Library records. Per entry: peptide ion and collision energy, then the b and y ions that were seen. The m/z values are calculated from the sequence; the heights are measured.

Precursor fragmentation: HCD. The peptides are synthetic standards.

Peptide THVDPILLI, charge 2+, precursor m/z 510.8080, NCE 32
132.102: 2400 "y1"
239.114: 2199 "b2"
245.186: 3999 "y2"
275.635: 100 "b5++"
332.177: 200 "b6++"
338.182: 2099 "b3"
388.719: 300 "b7++"
453.209: 5497 "b4"
550.262: 2700 "b5"
663.346: 9999 "b6"
776.430: 8998 "b7"
889.514: 1200 "b8"

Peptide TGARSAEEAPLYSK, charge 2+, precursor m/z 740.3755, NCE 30
147.113: 3798 "y1"
234.145: 8500 "y2"
397.208: 6000 "y3"
437.207: 3501 "b9++"
485.733: 4899 "b10++"
510.292: 900 "y4"
542.275: 1300 "b11++"
607.345: 5097 "y5"
673.326: 1300 "b7"
678.382: 1300 "y6"
802.369: 3601 "b8"
807.425: 1000 "y7"
873.406: 9999 "b9"
1083.543: 7699 "b11"
1246.606: 5200 "b12"
1333.638: 1200 "b13"

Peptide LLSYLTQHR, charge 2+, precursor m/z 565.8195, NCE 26
175.119: 600 "y1"
227.175: 2900 "b2"
312.178: 800 "y2"
314.207: 1200 "b3"
327.688: 200 "y5++"
409.219: 800 "y6++"
440.236: 700 "y3"
452.735: 6401 "y7++"
477.271: 500 "b4"
509.277: 2500 "y8++"
541.284: 3501 "y4"
590.355: 200 "b5"
654.368: 3000 "y5"
817.432: 2199 "y6"
904.464: 9999 "y7"
956.520: 200 "b8"
1017.548: 500 "y8"

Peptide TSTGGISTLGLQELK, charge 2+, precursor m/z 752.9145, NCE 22
147.113: 800 "y1"
189.087: 700 "b2"
260.197: 700 "y2"
290.135: 200 "b3"
347.156: 400 "b4"
389.239: 800 "y3"
404.178: 700 "b5"
517.262: 1899 "b6"
579.840: 100 "y11++"
604.294: 500 "b7"
608.351: 300 "y12++"
630.382: 600 "y5"
658.875: 3701 "y13++"
687.404: 4399 "y6"
702.391: 500 "y14++"
705.341: 400 "b8"
800.488: 1899 "y7"
818.425: 600 "b9"
875.447: 300 "b10"
901.535: 2300 "y8"
988.567: 9999 "y9"
1101.651: 1100 "y10"
1116.589: 400 "b12"
1158.673: 1300 "y11"
1215.694: 2099 "y12"
1245.632: 400 "b13"
1316.742: 900 "y13"
1358.716: 400 "b14"

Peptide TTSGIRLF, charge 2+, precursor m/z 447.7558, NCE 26
166.086: 200 "y1"
203.103: 2400 "b2"
346.708: 200 "y6++"
397.232: 200 "y7++"
435.271: 400 "y3"
548.355: 400 "y4"
605.377: 1700 "y5"
692.409: 9999 "y6"
793.457: 800 "y7"

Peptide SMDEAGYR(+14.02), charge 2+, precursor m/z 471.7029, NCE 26
189.135: 400 "y1"
219.080: 1800 "b2"
334.107: 1100 "b3"
352.198: 300 "y2"
409.219: 1999 "y3"
428.187: 200 "y7++"
480.257: 2500 "y4"
609.299: 2199 "y5"
724.326: 9999 "y6"